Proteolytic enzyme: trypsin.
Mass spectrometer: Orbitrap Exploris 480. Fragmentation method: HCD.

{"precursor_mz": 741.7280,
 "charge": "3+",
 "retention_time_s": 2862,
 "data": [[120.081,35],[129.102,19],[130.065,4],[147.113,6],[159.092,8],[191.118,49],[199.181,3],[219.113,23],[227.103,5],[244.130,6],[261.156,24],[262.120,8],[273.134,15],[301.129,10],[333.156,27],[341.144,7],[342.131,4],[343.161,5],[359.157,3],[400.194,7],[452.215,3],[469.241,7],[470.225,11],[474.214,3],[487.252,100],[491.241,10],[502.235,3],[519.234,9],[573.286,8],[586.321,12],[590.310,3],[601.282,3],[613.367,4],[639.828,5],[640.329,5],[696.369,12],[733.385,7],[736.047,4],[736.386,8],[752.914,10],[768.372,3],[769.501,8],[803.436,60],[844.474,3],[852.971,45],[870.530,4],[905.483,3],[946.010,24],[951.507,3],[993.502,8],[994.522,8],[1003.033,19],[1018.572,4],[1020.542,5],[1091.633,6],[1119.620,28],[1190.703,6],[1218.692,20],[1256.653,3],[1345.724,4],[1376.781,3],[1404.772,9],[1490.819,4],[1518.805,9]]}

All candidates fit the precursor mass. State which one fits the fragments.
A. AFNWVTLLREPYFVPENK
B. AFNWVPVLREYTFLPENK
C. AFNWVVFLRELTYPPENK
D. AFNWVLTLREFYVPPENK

A, i.e. AFNWVTLLREPYFVPENK. How many b and y ions does each candidate match? 17 for A, 11 for B, 11 for C and 14 for D.

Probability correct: 99%
Peak assignments: 120.081 = immonium F; 129.102 = y1-H2O; 147.113 = y1; 159.092 = immonium W; 191.118 = a2; 219.113 = b2; 227.103 = internal EP; 244.130 = y4²⁺; 261.156 = y2; 262.120 = internal FN; 273.134 = internal NW-CO; 301.129 = internal NW; 333.156 = b3; 341.144 = internal PEN; 469.241 = y4-H2O; 470.225 = y4-NH3; 487.252 = y4; 491.241 = a4; 519.234 = b4; 586.321 = y5; 601.282 = b5-NH3; 639.828 = y10²⁺; 640.329 = y10²⁺ M+1; 696.369 = y11²⁺; 733.385 = y6; 736.047 = precursor-NH3³⁺; 736.386 = precursor-NH3³⁺ M+1; 752.914 = y12²⁺; 803.436 = y13²⁺; 852.971 = y14²⁺; 946.010 = y15²⁺; 993.502 = y8; 994.522 = y16-NH3²⁺; 1003.033 = y16²⁺